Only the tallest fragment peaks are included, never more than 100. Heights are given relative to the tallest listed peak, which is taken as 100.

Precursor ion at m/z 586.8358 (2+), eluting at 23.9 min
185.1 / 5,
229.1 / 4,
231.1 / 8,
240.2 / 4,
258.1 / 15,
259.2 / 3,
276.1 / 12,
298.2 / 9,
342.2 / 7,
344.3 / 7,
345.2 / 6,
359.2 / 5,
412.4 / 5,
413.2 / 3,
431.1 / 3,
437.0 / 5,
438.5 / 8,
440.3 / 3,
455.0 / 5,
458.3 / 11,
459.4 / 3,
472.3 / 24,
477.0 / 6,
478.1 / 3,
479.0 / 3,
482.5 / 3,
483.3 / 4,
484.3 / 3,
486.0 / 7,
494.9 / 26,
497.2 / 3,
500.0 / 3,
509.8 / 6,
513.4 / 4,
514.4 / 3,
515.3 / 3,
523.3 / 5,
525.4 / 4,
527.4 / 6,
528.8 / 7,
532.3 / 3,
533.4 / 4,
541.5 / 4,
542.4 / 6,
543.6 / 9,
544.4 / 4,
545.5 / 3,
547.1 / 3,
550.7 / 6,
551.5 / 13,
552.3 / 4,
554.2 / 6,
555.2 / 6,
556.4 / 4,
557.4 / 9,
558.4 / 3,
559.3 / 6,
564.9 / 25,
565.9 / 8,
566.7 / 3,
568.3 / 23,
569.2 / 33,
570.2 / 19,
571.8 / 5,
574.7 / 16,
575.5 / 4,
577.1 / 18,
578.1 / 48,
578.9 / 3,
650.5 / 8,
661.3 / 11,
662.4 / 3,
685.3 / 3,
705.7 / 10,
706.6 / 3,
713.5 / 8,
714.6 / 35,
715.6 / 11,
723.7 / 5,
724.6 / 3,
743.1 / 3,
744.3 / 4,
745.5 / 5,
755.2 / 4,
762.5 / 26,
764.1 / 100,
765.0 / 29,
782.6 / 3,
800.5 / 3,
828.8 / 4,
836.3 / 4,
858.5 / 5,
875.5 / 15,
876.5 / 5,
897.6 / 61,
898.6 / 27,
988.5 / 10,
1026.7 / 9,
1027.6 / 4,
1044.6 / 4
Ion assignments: 276.1 is y2 | 661.3 is y5 | 762.5 is y6 | 875.5 is y7 | 988.5 is y8 | 494.9 is y8++ | 551.5 is y9++ | 185.1 is b2 | 298.2 is b3 | 782.6 is b7 | 897.6 is b8 | 1026.7 is b9 | 258.1 is y2-H2O | 744.3 is y6-H2O | 578.1 is precursor-H2O++ | 662.4 is y5 M+1 | 876.5 is y7 M+1 | 898.6 is b8 M+1 | 1027.6 is b9 M+1
Leading candidate: ALLLTNRDEK, very strong, 99%
Modified residues: none | Mass error: +0.8 ppm | Matched intensity: 32% | Observed mass: 1171.657 Da

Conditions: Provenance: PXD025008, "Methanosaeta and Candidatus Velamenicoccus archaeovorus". Protein digestion was performed with trypsin. Fragment spectra were generated by CID and measured on LTQ Orbitrap Velos. The fragment scans are low resolution (about ±0.5 m/z).